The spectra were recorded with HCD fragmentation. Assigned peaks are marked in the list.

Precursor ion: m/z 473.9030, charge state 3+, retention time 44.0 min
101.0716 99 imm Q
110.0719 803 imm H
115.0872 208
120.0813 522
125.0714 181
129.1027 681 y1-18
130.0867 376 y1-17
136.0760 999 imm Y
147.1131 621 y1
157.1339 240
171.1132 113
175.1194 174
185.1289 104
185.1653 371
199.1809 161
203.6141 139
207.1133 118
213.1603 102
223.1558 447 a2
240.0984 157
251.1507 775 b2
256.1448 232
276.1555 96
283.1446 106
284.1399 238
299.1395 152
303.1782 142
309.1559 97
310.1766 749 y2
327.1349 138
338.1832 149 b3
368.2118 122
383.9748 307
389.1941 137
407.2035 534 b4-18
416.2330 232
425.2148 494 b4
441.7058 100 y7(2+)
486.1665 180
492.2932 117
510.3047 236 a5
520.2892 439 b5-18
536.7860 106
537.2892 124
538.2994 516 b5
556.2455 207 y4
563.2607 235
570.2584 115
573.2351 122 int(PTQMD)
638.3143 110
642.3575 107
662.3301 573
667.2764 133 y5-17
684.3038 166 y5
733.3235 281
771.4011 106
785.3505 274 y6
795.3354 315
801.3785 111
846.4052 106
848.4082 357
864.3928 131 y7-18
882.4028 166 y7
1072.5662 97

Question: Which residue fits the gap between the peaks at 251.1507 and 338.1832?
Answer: The spacing comes out at 87.0325. That corresponds to serine (S), residue mass 87.0320.

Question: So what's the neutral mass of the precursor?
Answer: 1418.687 Da, calculated as (m/z − 1.00728) × 3.

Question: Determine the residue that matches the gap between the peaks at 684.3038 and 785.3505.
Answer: Observed 101.0467, residue mass 101.0477, matched to threonine (T).

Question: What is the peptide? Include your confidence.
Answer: HLSSLPTQMDYK 99%

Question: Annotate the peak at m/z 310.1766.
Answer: The peak at m/z 310.1766 belongs to y2, i.e. the last 2 residues (YK), charge 1+.

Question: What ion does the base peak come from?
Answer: m/z 136.0760 is labelled imm Y, which refers to the immonium ion of tyrosine.

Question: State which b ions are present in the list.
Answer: b2, b3, b4 and b5.

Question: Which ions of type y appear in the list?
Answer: y1, y2, y4, y5, y6 and y7.